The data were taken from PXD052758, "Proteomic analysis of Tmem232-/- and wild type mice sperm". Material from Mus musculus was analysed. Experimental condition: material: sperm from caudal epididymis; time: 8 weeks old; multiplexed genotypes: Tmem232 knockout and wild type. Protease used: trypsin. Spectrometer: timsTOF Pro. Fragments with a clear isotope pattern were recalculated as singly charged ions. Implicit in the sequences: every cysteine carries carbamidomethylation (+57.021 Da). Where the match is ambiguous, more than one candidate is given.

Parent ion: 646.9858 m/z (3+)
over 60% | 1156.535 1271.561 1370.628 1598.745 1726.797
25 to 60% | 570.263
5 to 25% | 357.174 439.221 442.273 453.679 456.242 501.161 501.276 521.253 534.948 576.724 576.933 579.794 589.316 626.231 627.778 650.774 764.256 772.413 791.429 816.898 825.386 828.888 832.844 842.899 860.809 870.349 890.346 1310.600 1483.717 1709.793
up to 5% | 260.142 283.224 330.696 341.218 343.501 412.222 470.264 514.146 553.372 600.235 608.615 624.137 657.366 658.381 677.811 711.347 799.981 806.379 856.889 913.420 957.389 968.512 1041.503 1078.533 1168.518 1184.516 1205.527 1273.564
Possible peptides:
1. VLQDLVN[Deamidated]DGPDDRPAGTR	0.99
Calculated mass: 1937.9443 Da
Share of listed intensity explained: 71%
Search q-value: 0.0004
Protein match: PDZ and LIM domain protein 3 (Pdlim3, O70209)
Location: 207-224
Observed mass: 1937.936 Da
Marked peaks: y12 1271.561, y15 1598.745, y16 1726.797, y13 1370.628, y11 1156.535, y11-17(2+) 570.263, y14 1483.717, y5 501.276, y16-17 1709.793, internal-LQD 357.174, y7 772.413, b4-17 439.221, b4 456.242, y12-17(2+) 627.778, y10(2+) 521.253, b3 341.218, y10 1041.503, internal-LQDL 470.264